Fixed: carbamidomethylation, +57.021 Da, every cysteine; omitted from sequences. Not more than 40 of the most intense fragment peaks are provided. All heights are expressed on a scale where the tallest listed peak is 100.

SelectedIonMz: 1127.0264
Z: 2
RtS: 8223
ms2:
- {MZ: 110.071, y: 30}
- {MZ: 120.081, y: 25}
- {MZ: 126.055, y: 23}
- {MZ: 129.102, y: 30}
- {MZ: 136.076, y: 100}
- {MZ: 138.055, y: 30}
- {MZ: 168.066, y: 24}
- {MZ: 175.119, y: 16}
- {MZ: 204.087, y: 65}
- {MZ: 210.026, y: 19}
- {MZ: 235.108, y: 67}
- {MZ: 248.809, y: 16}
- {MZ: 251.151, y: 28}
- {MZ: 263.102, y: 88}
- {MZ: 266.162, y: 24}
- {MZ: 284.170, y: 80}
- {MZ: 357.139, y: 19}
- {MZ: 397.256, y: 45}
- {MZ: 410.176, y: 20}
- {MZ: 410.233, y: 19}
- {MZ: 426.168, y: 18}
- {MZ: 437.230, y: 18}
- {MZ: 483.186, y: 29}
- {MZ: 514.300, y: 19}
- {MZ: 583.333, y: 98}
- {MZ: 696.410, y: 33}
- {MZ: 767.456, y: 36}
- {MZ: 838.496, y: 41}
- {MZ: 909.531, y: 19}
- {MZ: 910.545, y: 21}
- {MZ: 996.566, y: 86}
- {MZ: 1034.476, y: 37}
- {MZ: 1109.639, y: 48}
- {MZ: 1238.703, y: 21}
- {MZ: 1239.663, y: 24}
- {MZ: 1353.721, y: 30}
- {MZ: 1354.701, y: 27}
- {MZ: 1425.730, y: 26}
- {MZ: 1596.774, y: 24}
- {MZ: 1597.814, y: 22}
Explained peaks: 284.170 [y2 +HK]; 397.256 [y3 +L]; 583.333 [y4 +W]; 696.410 [y5 +I]; 767.456 [y6 +A]; 838.496 [y7 +A]; 909.531 [y8 +A]; 996.566 [y9 +S]; 1109.639 [y10 +L]; 1238.703 [y11 +E]; 1353.721 [y12 +D]; 1596.774 [y15 +GDA]; 263.102 [b2 +DF]; 426.168 [b3 +Y]; 483.186 [b4 +G]; 129.102 [y1-18]; 266.162 [y2-18]; 235.108 [a2]; 251.151 [int LH]; 437.230 [int WLH]; 110.071 [imm. H]; 120.081 [imm. F]; 136.076 [imm. Y]
Putative IDs:
1. DFYGSSGDADELSAAAIWLHK, probability 99%
Modified residues: none
Chemical formula: C101H145N25O34
Precursor error: -0.1 ppm
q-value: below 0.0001
Neutral mass: 2252.038 Da
Residues whose order the peaks leave open: D1-F2, G7-A9, H20-K21

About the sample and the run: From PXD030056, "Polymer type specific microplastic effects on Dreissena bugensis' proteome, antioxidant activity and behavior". The sample material stems from Dreissena rostriformis bugensis. Sample conditions: material: digestive gland. Peptides were produced with trypsin as the protease. Instrument of acquisition: Q Exactive HF-X.